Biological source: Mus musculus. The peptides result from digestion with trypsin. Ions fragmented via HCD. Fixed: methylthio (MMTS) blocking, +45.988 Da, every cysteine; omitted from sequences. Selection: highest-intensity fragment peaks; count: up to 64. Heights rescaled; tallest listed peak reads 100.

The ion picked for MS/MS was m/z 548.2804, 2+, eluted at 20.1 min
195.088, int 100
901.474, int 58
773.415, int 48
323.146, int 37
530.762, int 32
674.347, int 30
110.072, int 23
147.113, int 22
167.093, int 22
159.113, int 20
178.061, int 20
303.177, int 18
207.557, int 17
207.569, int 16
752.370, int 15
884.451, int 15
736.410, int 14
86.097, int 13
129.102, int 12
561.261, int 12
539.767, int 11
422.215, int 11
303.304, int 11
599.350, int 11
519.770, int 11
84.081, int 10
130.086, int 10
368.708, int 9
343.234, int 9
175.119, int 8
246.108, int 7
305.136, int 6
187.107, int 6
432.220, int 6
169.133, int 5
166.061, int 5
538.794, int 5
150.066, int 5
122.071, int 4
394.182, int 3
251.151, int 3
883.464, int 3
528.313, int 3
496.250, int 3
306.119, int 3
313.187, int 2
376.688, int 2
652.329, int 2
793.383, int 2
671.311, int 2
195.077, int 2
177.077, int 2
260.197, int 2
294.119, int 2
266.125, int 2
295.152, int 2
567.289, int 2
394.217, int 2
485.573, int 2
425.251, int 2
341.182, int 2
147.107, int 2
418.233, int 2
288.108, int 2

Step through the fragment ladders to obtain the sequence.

The neutral mass of the precursor (m/z 548.2804, 2+) is 1094.546 Da.

y series, reading in from the C-terminus, initial value water plus a proton (19.018):
y1 175.119: +156.101 = R
y2 303.177: +128.058 = Q
y3 432.220: +129.043 = E
y4 561.261: +129.041 = E
y5 674.347: +113.086 = L/I
y6 773.415: +99.068 = V
y7 901.474: +128.059 = Q
Gap between the last y ion and the whole peptide (MH+): 194.08 = a gap consistent with G + H

Stepping through the b ions from the N-terminus, beginning from a proton (1.007):
b2 195.088: +194.081 = a gap consistent with G + H
b3 323.146: +128.058 = Q
b4 422.215: +99.069 = V
b(n) 793.383: +371.168 = residues not identified by this step
Step from the last b ion to MH+ less water: 284.16 = a gap consistent with Q + R

Sequence with mass gaps: {194.081}QVLEEQR. Read L as L or I.

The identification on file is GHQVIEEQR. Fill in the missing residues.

The gap of 194.081 is GH, calculated 194.080.
Calculated mass 1094.547 Da; observed 1094.546 Da.

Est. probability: 99%
Annotated peaks: 175.119 y1 | 303.177 y2 | 432.220 y3 | 561.261 y4 | 674.347 y5 | 773.415 y6 | 901.474 y7 | 519.770 y8++ | 195.088 b2 | 323.146 b3 | 422.215 b4 | 793.383 b7 | 883.464 y7-H2O | 884.451 y7-NH3 | 177.077 b2-H2O | 305.136 b3-H2O | 306.119 b3-NH3 | 167.093 a2 | 295.152 a3 | 394.217 a4 | 539.767 prec-NH3++ | 266.125 internal HQ | 86.097 imm L/I | 110.072 imm H